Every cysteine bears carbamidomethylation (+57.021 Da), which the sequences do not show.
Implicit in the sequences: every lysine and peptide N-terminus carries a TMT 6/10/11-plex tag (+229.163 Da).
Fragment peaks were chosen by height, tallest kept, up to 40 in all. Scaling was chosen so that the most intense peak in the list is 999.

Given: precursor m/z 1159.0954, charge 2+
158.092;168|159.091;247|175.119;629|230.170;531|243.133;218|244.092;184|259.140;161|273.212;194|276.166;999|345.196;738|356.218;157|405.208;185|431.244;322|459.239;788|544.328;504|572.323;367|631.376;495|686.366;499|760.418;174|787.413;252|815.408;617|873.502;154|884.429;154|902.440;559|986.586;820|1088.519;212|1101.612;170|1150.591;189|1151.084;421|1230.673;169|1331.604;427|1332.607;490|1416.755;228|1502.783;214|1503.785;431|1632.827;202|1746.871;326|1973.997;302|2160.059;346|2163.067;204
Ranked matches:
1) DNLNESWQDLLELIETR	0.99
Chemical formula: C98[13C]4H162N25[15N]O35 | Monoisotopic mass: 2316.1800 Da | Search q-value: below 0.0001 | Precursor neutral mass: 2316.176 Da | Residues whose order the peaks leave open: none
Ion assignments:
- 158.092: y1-NH3
- 159.091: immonium W
- 175.119: y1
- 230.170: whole tag
- 243.133: LE internal
- 244.092: NE internal
- 259.140: y2-NH3
- 276.166: y2
- 345.196: b1
- 356.218: LLE internal
- 405.208: y3
- 431.244: a2
- 459.239: b2
- 544.328: a3
- 572.323: b3
- 631.376: y5
- 686.366: b4
- 760.418: y6
- 787.413: a5
- 815.408: b5
- 873.502: y7
- 884.429: b6-H2O
- 902.440: b6
- 986.586: y8
- 1088.519: b7
- 1101.612: y9
- 1150.591: parent-NH3 2+
- 1151.084: parent-NH3 2+ 13C
- 1331.604: b9
- 1332.607: b9 13C
- 1502.783: y12

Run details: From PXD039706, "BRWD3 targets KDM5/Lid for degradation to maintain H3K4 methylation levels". The material is from Drosophila melanogaster. Conditions of this sample: material: embryos; time: 18-24 h after egg laying; extract: anti-HA immunoprecipitation; mixed conditions: BRWD3-HA IP and Oregon-R control IP, 3 replicates each. The proteins underwent trypsin digestion. Mass spectrometer: Orbitrap Fusion. Fragmentation method: HCD.